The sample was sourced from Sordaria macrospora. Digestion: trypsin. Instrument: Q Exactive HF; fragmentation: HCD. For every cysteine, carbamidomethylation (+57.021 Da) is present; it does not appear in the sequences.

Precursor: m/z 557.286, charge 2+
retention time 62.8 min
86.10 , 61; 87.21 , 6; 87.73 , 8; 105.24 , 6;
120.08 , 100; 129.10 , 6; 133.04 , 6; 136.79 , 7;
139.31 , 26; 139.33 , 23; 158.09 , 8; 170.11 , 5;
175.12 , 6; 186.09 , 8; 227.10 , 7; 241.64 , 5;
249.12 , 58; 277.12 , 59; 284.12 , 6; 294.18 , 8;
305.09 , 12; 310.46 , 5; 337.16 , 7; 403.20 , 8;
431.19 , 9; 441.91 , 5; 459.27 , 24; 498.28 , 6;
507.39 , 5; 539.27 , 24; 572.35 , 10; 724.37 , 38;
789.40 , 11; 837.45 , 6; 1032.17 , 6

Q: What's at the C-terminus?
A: Lysine, symbol K.

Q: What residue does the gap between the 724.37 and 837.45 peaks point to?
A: The spacing of 113.08 matches leucine or isoleucine (L/I), whose residue mass is 113.08.

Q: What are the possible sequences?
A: FELPEGFFK
Est. probability: 98%

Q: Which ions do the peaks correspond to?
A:
mz,ion
294.18,y2
498.28,y4
724.37,y6
837.45,y7
277.12,b2
129.10,y1-H2O
249.12,a2
227.10,internal PE
284.12,internal PEG
431.19,internal PEGF
86.10,L/I immonium
120.08,F immonium

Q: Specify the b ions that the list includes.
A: b2.

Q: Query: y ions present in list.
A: y2, y4, y6 and y7.

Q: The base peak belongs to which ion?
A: You are looking at F immonium at m/z 120.08, which corresponds to the immonium ion of phenylalanine.

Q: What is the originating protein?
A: FAD-binding domain-containing protein (SMACR_05072, A0A8S8ZVL4), residues 429 to 437.